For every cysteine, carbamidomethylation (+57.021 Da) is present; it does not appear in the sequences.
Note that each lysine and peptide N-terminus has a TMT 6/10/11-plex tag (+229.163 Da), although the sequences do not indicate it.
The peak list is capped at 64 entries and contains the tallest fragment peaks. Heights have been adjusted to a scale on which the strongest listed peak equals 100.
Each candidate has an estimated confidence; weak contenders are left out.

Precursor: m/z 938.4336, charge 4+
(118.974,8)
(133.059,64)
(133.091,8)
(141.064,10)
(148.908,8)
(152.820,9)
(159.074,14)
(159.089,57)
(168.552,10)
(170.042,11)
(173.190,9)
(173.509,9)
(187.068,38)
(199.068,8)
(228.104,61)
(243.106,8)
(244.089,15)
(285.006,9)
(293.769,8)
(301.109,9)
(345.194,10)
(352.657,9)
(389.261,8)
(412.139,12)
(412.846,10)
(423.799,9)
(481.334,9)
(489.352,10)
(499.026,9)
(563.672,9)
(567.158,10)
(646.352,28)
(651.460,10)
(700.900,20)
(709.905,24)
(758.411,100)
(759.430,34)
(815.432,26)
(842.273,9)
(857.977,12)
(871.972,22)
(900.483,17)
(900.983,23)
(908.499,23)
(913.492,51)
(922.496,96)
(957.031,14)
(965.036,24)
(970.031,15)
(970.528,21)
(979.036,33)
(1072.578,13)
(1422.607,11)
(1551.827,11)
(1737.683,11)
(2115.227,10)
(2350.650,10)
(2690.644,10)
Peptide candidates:
- DSTLIMQLLRDNLTLWTSENQGDEGDAGEGEN, 90%
Mods: only the fixed ones; Intensity explained: 58%; Bond coverage: 10 of 31; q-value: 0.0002; Species: Mus musculus; Precursor neutral mass: 3749.705 Da
Interpreted peaks: 133.059: y1, 159.074: internal EG-CO, 159.089: imm W, 187.068: internal EG, 243.106: internal NQ, 244.089: y2-H2O, 301.109: y3-H2O, 345.194: b1, 646.352: b4, 700.900: b10^2, 758.411: b11^2, 759.430: b5, 815.432: b12^2, 871.972: b13^2, 913.492: b14-H2O^2, 922.496: b14^2, 970.031: b15-H2O^2, 970.528: b15-NH3^2, 979.036: b15^2, 1422.607: y26-NH3^2

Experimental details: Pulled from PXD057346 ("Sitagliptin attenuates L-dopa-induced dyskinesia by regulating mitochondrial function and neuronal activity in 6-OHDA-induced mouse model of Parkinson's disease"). Organism: Mus musculus. Experimental condition: run type: fraction series; material: striatum; mixed conditions: vehicle + L-dopa and sitagliptin + L-dopa; fraction: fraction 07. Digested with trypsin. Mass spectrometer: Orbitrap Exploris 240. Fragmentation method: HCD.